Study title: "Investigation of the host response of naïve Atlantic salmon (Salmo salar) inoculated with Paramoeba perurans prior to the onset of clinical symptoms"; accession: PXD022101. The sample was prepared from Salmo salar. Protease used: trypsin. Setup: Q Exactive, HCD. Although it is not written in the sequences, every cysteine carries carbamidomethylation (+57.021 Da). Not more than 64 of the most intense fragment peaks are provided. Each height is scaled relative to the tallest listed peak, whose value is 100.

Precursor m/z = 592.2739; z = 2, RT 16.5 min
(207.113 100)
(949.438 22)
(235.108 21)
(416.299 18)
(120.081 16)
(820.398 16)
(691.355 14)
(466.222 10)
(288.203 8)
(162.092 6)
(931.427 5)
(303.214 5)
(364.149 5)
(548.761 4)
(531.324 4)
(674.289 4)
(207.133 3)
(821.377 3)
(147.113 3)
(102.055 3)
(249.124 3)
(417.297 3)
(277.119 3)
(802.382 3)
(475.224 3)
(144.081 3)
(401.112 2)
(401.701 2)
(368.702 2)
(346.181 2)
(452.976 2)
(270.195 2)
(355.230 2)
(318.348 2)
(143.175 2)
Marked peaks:
- y1, 147.113
- y2, 303.214
- y3, 416.299
- y4, 531.324
- y5, 691.355
- y5^2+, 346.181
- y6, 820.398
- y7, 949.438
- y7^2+, 475.224
- y8^2+, 548.761
- b2, 235.108
- b3, 364.149
- y6-H2O, 802.382
- y6-H2O^2+, 401.701
- y7-H2O, 931.427
- y7-H2O^2+, 466.222
- a2, 207.113
- int(FE-CO), 249.124
- int(IR), 270.195
- int(FE), 277.119
- E immonium, 102.055
- F immonium, 120.081
Top hit: SFEECDIRK (0.99)
Mods: only the fixed ones; Theoretical neutral mass: 1182.5339 Da; Bonds covered: 8 of 8; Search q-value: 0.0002; Residues whose order the peaks leave open: none